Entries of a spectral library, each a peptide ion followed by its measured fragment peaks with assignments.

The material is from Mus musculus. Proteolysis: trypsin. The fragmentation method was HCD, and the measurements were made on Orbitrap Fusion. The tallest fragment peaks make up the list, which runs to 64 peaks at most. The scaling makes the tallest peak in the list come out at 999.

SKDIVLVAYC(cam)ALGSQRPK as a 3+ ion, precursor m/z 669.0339
-----
• '129.102': 764 <y(1)-H2O>
• '133.043': 165 <immonium C(cam)>
• '136.076': 305 <immonium Y>
• '173.471': 256
• '181.097': 74
• '185.164': 128 <int(IV-CO)>
• '198.123': 63 <b(2)-H2O>
• '199.107': 78 <b(2)-NH3>
• '201.123': 88 <int(DI-CO)>
• '213.159': 223 <int(IV)>
• '216.134': 243 <b(2)>
• '229.118': 180 <int(DI)>
• '244.165': 65 <y(2)>
• '272.124': 86
• '284.198': 72 <int(LVA)>
• '304.129': 98
• '313.149': 64 <b(3)-H2O>
• '326.245': 69 <int(IVL)>
• '328.185': 289 <y(6)-NH3++>
• '331.160': 260 <b(3)>
• '355.071': 66
• '356.070': 73
• '359.028': 304
• '385.210': 80
• '395.137': 72 <int(AYC(cam))>
• '416.249': 63 <a(4)>
• '429.219': 62 <int(GSQR)>
• '430.089': 62
• '431.086': 71
• '441.272': 152 <int(DIVL)>
• '444.244': 121 <b(4)>
• '508.770': 120 <y(9)++>
• '528.322': 68 <y(4)>
• '540.341': 67
• '543.314': 154 <b(5)>
• '544.283': 58
• '590.302': 134 <y(10)++>
• '615.356': 211 <y(5)>
• '625.822': 176 <y(11)++>
• '655.362': 66 <y(6)-NH3>
• '656.400': 209 <b(6)>
• '672.379': 999 <y(6)>
• '675.357': 178 <y(12)++>
• '727.437': 76
• '731.895': 169 <y(13)++>
• '755.465': 149 <b(7)>
• '768.431': 55 <y(7)-NH3>
• '781.427': 213 <y(14)++>
• '785.461': 551 <y(7)>
• '826.508': 215 <b(8)>
• '837.967': 106 <y(15)++>
• '838.483': 76 <y(8)-H2O>
• '843.407': 59
• '856.500': 506 <y(8)>
• '895.490': 207 <y(16)++>
• '989.570': 108 <b(9)>
• '1008.473': 56
• '1016.528': 615 <y(9)>
• '1179.592': 394 <y(10)>
• '1220.613': 63 <b(11)>
• '1250.630': 562 <y(11)>
• '1349.692': 229 <y(12)>
• '1462.805': 75 <y(13)>
• '1930.012': 83
-----
Assignment confidence: near certain

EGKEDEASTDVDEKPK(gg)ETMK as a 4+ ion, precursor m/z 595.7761
-----
• '102.055': 92 <a(1)>
• '129.102': 476 <y(1)-H2O>
• '130.087': 73 <y(1)-NH3>
• '143.081': 56
• '147.113': 154 <y(1)>
• '171.076': 85 <int(ST-H2O)>
• '173.466': 59
• '187.108': 134 <int(DV-CO)>
• '189.087': 72 <int(ST)>
• '215.103': 80 <int(DV)>
• '217.082': 139 <int(TD)>
• '240.134': 135
• '245.076': 79 <int(ED)>
• '268.093': 42
• '278.153': 72 <y(2)>
• '286.104': 64 <int(STD-H2O)>
• '304.113': 70 <int(STD)>
• '326.634': 43
• '330.130': 69 <int(DVD)>
• '335.638': 55 <b(6)-H2O++>
• '355.069': 48
• '357.068': 64
• '379.199': 77 <y(3)>
• '408.188': 74
• '424.223': 75 <y(6)++>
• '426.195': 91 <b(4)-H2O>
• '469.241': 41 <int(PK(gg)E)>
• '488.266': 82 <y(7)++>
• '508.243': 60 <y(4)>
• '523.212': 70
• '523.918': 46
• '541.225': 281 <b(5)-H2O>
• '543.785': 143 <y(8)-H2O++>
• '552.791': 175 <y(8)++>
• '559.236': 39 <b(5)>
• '587.280': 43
• '610.306': 374 <y(9)++>
• '612.261': 49
• '634.251': 65
• '652.253': 115
• '659.838': 340 <y(10)++>
• '670.267': 305 <b(6)-H2O>
• '688.277': 164 <b(6)>
• '701.328': 60 <int(PK(gg)ETM)>
• '717.351': 453 <y(11)++>
• '723.299': 80
• '741.306': 195 <b(7)-H2O>
• '750.374': 47 <y(5)>
• '758.869': 44 <y(12)-H2O++>
• '759.311': 122 <b(7)>
• '767.875': 303 <y(12)++>
• '784.867': 187
• '810.320': 70
• '811.394': 292 <y(13)++>
• '828.340': 61 <b(8)-H2O>
• '829.441': 69
• '846.357': 45 <b(8)>
• '847.435': 999 <y(6)>
• '975.528': 123 <y(7)>
• '1026.407': 47
• '1044.414': 57 <b(10)-H2O>
• '1073.494': 44
• '1104.577': 81 <y(8)>
• '1219.596': 145 <y(9)>
-----
Assignment confidence: near certain